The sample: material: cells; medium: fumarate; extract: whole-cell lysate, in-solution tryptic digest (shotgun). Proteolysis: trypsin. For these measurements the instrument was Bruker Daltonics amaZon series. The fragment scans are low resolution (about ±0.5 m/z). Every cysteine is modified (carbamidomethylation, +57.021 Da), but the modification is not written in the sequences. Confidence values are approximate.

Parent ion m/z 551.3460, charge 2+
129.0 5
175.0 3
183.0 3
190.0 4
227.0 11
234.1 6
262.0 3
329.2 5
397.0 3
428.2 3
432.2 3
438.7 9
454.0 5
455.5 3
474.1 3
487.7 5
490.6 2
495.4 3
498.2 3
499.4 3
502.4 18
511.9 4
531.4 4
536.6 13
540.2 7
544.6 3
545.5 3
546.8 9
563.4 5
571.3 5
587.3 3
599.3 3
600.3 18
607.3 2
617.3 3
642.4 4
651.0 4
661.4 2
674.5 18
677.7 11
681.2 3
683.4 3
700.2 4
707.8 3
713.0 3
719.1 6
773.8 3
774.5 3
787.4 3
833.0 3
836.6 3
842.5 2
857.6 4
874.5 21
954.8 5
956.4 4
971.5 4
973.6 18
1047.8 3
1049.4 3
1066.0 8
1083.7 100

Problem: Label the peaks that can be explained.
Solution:
  175.0 y1
  502.4 y4
  674.5 y6
  874.5 y8
  973.6 y9
  329.2 b3
  600.3 b6
  599.3 y5-H2O

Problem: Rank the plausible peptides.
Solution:
1. KVTVGDITIR (99%)